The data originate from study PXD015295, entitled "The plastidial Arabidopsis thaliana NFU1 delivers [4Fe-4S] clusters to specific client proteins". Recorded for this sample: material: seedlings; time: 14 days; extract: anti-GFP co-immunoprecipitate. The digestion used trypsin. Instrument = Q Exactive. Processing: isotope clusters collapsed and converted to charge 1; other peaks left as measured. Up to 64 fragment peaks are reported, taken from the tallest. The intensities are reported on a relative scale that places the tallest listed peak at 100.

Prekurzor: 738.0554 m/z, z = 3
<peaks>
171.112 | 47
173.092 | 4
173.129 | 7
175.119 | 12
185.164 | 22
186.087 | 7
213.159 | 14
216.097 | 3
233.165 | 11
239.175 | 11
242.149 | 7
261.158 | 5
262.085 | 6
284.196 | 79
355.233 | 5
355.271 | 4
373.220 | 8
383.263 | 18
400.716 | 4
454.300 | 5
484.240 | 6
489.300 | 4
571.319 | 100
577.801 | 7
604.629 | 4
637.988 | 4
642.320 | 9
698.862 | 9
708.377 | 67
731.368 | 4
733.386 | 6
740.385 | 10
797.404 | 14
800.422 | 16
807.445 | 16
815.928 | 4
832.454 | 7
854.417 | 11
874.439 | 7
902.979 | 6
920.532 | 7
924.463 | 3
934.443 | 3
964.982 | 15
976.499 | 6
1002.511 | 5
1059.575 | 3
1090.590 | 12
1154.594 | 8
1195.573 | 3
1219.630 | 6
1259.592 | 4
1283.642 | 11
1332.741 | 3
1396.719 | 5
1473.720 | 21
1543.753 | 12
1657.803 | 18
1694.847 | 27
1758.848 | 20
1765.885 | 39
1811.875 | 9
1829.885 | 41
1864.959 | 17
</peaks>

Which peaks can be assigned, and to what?
175.119 y(1), 373.220 y(3), 571.319 y(5), 708.377 y(6), 807.445 y(7), 920.532 y(8), 1154.594 y(10), 577.801 y(10)²⁺, 1283.642 y(11), 642.320 y(11)²⁺, 1396.719 y(12), 698.862 y(12)²⁺, 1543.753 y(13), 1657.803 y(14), 1758.848 y(15), 1829.885 y(16), 964.982 y(17)²⁺, 171.112 b(2), 284.196 b(3), 383.263 b(4), 454.300 b(5), 1090.590 y(10)-CH4SO, 1694.847 y(15)-CH4SO, 1765.885 y(16)-CH4SO, 1811.875 y(16)-H2O, 1864.959 y(17)-CH4SO, 355.271 a(4), 173.092 AT internal, 185.164 VI-CO internal, 213.159 VI internal, 216.097 TN internal, 262.085 NM[+15.9949] internal

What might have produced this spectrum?
* AVIVATNM[+15.9949]LESM[+15.9949]IVHPTPTR: 99%

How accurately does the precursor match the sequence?
The error is +2.4 ppm, given a calculated m/z of 738.0537.